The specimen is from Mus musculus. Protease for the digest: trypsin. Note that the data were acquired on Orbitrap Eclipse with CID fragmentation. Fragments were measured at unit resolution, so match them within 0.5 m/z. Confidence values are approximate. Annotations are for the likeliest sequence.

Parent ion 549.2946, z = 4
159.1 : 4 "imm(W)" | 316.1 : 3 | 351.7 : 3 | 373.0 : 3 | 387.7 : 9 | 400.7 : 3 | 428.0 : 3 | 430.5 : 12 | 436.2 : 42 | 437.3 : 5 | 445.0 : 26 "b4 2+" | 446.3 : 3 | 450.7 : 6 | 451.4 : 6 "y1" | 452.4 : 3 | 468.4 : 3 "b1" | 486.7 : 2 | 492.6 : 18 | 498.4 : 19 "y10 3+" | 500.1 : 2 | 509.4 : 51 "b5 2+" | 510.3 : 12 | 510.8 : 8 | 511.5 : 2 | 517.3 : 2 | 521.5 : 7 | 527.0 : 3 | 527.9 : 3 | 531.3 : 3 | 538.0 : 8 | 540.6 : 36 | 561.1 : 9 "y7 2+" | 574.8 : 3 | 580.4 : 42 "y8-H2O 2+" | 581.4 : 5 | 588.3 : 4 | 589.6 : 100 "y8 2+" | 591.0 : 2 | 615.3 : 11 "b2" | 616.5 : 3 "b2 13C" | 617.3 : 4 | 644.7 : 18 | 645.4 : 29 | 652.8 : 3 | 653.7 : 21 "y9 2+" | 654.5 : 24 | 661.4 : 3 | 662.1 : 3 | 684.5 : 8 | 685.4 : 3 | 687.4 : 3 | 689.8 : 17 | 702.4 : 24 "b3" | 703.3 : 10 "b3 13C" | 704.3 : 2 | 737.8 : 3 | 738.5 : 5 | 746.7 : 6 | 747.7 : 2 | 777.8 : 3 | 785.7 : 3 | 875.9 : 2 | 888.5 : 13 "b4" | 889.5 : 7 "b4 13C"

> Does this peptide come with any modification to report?
Yes, a TMTpro tag on the N-terminus and a TMTpro tag on K13.

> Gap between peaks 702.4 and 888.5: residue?
The residue mass of tryptophan (W) is 186.1, which matches the gap of 186.1.

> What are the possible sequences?
1) [TMTpro]-YFSWEGTFQHVGK[TMTpro] (prob. 0.99)

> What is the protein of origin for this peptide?
Elongation factor 1-gamma (Eef1g, Q9D8N0), residues 416 to 428.